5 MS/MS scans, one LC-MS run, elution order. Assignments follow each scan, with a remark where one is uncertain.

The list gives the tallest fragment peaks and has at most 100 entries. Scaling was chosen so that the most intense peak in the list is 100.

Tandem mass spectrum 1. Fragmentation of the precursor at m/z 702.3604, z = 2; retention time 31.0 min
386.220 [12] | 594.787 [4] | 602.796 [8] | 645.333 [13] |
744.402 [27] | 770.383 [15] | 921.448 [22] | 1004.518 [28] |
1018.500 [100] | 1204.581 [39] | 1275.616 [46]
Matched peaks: 1018.500 (y(9)); 1204.581 (y(10)); 602.796 (y(10)++); 1275.616 (y(11)); 386.220 (b(3))
Rank 1: KAWEMGVSDPRK, probability 85% or something unlisted, probability 15%
Mods: none
Mass error: +2.5 ppm
Precursor neutral mass: 1402.706 Da

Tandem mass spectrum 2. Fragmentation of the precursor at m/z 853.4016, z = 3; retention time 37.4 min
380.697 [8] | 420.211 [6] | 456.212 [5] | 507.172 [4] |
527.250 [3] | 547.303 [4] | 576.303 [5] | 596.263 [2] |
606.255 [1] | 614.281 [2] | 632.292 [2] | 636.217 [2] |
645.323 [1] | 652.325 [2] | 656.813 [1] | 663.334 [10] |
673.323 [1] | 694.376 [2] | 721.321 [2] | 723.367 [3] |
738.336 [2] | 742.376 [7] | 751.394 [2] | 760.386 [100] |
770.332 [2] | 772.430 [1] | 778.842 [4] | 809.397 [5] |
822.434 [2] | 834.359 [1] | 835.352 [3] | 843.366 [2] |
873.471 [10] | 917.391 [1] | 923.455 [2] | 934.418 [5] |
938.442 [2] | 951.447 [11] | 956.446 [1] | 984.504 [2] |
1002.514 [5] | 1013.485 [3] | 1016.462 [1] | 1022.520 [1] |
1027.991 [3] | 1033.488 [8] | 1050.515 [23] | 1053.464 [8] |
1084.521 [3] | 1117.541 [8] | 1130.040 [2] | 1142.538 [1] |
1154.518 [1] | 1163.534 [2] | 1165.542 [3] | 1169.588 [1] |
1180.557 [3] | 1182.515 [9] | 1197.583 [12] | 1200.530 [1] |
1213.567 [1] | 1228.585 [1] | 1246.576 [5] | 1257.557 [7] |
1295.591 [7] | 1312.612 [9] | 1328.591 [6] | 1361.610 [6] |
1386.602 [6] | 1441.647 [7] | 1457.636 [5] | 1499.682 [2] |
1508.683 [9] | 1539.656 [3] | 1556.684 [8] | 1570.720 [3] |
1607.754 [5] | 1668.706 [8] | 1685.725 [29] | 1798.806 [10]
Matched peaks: 420.211 (y(4)); 576.303 (y(6)); 663.334 (y(7)); 760.386 (y(8)); 380.697 (y(8)++); 873.471 (y(9)); 1002.514 (y(10)); 1117.541 (y(11)); 1246.576 (y(12)); 1361.610 (y(13)); 1508.683 (y(14)); 1607.754 (y(15)); 1027.991 (y(19)++); 1130.040 (y(21)++); 738.336 (b(7)); 951.447 (b(9)); 1050.515 (b(10)); 1197.583 (b(11)); 1312.612 (b(12)); 656.813 (b(12)++); 1441.647 (b(13)); 1556.684 (b(14)); 778.842 (b(14)++); 1685.725 (b(15)); 843.366 (b(15)++); 1798.806 (b(16)); 645.323 (y(7)-H2O); 742.376 (y(8)-H2O); 984.504 (y(10)-H2O); 1228.585 (y(12)-H2O); 1213.567 (y(23)-H2O++); 835.352 (b(8)-NH3); 934.418 (b(9)-NH3); 1033.488 (b(10)-NH3); 1180.557 (b(11)-NH3); 1295.591 (b(12)-NH3); 1539.656 (b(14)-NH3); 770.332 (b(14)-NH3++); 1668.706 (b(15)-NH3); 1154.518 (b(22)-NH3++); 923.455 (a(9)); 1022.520 (a(10)); 1169.588 (a(11)); 456.212 (int PSGVD); 507.172 (int FDED); 527.250 (int PSGVDA); 547.303 (int PHNVV)
Rank 1: NNAGFPHNVVFDEDEIPSGVDASK, probability 99%
Mods: none
Mass error: +4.2 ppm
Precursor neutral mass: 2557.183 Da

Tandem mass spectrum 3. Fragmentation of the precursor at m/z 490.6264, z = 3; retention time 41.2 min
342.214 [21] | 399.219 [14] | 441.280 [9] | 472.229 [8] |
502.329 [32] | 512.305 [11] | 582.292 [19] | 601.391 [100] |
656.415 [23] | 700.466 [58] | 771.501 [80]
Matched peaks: 502.329 (y(4)); 601.391 (y(5)); 700.466 (y(6)); 771.501 (y(7)); 342.214 (y(6)-NH3++); 582.292 (b(6)-H2O)
Rank 1: VQVSEGVAVVELLK, probability 90%
Mods: none
Mass error: +4.9 ppm
Precursor neutral mass: 1468.857 Da

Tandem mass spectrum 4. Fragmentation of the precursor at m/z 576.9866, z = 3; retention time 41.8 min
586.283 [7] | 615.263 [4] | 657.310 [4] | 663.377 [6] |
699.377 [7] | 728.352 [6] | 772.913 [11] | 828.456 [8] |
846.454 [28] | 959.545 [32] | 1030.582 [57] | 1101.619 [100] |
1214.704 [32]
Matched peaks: 959.545 (y(8)); 1030.582 (y(9)); 1214.704 (y(11)); 586.283 (b(6)); 699.377 (b(7))
Rank 1: ENVTAALAGDNLRTRK, probability 90%
Mods: none
Mass error: +5.8 ppm
Protein: (thale cress) hypothetical protein (AT9943_LOCUS18305, A0A7G2F8B0)
Position in protein: 29-44
Taxon: Arabidopsis thaliana
Precursor neutral mass: 1727.938 Da

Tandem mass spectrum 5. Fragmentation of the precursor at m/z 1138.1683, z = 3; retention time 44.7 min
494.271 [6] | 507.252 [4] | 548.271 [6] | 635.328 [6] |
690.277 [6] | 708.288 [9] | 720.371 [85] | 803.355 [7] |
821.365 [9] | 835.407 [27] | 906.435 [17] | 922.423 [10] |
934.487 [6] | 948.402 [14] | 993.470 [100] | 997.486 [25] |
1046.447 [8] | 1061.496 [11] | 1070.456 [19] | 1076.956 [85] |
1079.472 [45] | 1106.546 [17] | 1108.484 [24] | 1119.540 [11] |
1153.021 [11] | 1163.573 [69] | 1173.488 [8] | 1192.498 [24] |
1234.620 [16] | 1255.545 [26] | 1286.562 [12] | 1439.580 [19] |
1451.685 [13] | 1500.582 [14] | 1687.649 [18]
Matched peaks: none
Rank 1: none found
Precursor neutral mass: 3411.483 Da

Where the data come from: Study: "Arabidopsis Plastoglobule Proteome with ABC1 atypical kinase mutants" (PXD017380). The sample was prepared from Arabidopsis thaliana. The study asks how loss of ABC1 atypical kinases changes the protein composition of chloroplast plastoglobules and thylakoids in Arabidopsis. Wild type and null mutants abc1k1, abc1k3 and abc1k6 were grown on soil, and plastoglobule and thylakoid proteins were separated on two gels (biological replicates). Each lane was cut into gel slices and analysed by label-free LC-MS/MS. The sample: strain: Col-0; time: 2.5 weeks growth; medium: soil, 16 hour photoperiod. Enzymatic digestion was performed using trypsin. The mass spectrometer used for acquisition was Q Exactive.